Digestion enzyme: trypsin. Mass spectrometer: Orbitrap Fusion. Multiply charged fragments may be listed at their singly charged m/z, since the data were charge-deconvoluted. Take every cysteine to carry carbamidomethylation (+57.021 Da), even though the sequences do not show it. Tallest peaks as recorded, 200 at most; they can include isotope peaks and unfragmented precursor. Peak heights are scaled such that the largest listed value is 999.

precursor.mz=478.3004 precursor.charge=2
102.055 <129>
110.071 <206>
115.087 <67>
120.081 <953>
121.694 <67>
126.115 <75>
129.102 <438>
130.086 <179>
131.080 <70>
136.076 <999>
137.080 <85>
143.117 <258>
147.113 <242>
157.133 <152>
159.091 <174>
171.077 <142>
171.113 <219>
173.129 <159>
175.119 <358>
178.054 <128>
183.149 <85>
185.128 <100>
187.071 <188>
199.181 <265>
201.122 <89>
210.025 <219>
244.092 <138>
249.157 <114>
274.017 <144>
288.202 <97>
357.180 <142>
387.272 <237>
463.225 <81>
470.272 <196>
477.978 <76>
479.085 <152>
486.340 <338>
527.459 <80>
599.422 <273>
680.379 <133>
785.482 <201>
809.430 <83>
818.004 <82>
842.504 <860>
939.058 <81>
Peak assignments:
y8 842.50
y1 175.12
y4 486.34
y5 599.42
a2 143.12
y3 387.27
b2 171.11
y7 785.48
b4 357.18
int. GGE 244.09
imm E 102.06
y2 288.20
Candidate: LGGEIVVLR (confidence 99%)
Mods: none
Molecular formula: C43H78N12O12
Calculated monoisotopic mass: 954.5862 Da
Precursor error: +0.0 ppm
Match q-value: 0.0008